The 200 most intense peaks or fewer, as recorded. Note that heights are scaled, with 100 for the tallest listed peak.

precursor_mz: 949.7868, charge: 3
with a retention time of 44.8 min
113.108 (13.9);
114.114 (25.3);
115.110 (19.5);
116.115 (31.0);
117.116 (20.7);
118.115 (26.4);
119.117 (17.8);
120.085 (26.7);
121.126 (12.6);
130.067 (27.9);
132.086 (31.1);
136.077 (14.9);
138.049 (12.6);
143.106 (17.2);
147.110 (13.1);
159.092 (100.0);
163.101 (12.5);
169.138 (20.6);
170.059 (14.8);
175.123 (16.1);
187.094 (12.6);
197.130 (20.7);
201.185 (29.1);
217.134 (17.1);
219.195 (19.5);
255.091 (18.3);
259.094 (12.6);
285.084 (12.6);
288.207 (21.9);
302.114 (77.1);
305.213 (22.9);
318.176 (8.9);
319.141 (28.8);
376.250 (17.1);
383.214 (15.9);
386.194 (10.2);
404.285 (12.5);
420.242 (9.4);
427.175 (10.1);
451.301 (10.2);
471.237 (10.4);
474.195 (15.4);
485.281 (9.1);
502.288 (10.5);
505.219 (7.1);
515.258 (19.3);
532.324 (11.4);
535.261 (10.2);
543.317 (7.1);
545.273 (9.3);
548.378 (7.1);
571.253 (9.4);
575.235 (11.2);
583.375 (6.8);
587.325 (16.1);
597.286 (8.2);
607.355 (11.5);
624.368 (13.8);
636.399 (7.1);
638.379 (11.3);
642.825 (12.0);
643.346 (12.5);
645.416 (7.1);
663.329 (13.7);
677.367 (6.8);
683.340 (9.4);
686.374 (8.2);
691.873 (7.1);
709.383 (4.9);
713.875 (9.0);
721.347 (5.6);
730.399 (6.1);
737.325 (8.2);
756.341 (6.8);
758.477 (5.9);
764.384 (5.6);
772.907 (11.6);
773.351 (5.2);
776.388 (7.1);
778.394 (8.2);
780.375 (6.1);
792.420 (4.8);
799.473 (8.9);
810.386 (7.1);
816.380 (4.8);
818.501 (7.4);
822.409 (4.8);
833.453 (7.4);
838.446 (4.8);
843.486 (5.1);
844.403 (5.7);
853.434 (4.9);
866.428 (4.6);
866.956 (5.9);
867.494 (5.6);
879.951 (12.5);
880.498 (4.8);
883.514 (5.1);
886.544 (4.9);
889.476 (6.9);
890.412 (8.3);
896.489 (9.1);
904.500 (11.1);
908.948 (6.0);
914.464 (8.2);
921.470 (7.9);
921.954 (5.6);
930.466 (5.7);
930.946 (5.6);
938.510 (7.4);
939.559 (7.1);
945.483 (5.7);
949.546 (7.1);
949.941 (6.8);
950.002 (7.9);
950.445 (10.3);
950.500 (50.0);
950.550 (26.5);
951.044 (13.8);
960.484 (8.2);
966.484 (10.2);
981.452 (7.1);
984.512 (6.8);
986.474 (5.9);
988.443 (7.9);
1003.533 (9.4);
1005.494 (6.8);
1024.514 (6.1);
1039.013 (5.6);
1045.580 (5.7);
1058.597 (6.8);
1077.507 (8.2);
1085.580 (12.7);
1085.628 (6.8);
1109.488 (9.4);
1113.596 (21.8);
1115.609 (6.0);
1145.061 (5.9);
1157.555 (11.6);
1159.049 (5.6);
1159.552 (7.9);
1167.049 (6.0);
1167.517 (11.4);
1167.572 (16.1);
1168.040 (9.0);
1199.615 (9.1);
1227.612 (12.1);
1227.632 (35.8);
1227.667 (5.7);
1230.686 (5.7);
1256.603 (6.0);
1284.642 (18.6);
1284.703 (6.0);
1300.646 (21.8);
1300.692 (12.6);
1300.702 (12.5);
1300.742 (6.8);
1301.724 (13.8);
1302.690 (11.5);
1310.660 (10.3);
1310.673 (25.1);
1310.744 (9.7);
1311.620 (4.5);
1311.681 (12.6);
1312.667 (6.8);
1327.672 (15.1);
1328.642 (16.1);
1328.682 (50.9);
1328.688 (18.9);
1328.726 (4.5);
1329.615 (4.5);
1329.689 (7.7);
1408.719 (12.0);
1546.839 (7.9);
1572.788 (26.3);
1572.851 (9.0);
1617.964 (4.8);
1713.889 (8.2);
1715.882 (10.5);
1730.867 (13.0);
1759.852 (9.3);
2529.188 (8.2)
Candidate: (+304.21)-YRPSSAFNTPFWTTNSGNPVWN
How sure: 0.90
Also possible: none in contention
Modified residues: an iTRAQ 8-plex tag on the N-terminus; Calculated mass: 2846.3719 Da; Precursor mass error: -11.7 ppm; Intensity explained: 31%; Bond coverage: 10 of 21; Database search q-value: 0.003; From protein: Catalase (Ahy_A08g037744, A0A445BRP0); Taxon: Arachis hypogaea; Peptide ends: one end was not made by the enzyme; Residues whose order the peaks leave open: Y1-R2, P3-F7, P10-F11, T14-N15, S16-N18, P19-V20, W21-N22
Marked peaks: 113.108 (reporter ion), 114.114 (reporter ion), 115.110 (reporter ion), 116.115 (reporter ion), 117.116 (reporter ion), 118.115 (reporter ion), 119.117 (reporter ion), 136.077 (Imm-Y), 159.092 (Imm-W), 302.114 (y2-NH3), 305.213 (cleaved tag), 319.141 (y2), 515.258 (y4), 607.355 (b2-NH3), 624.368 (b2), 756.341 (y7-NH3), 773.351 (y7), 778.394 (b11-NH3^2), 879.951 (b12^2), 921.470 (b13-H2O^2), 921.954 (b13-NH3^2), 930.466 (b13^2), 988.443 (y9), 1113.596 (b7), 1167.049 (b18^2), 1227.632 (b8), 1256.603 (b20-NH3^2), 1300.692 (a9), 1310.673 (b9-H2O), 1311.681 (b9-H2O isotope), 1328.688 (b9), 1329.689 (b9 isotope), 1408.719 (b10-NH3), 1572.788 (b11), 2529.188 (b20)

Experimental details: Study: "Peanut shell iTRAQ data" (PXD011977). Taxonomy: Arachis hypogaea. Recorded for this sample: run type: fraction series; material: shell; extract: high-pH reversed-phase peptide fraction; itraq channels: mixed treatment conditions. Peptides were produced with trypsin as the protease. Analysis was carried out on TripleTOF 5600.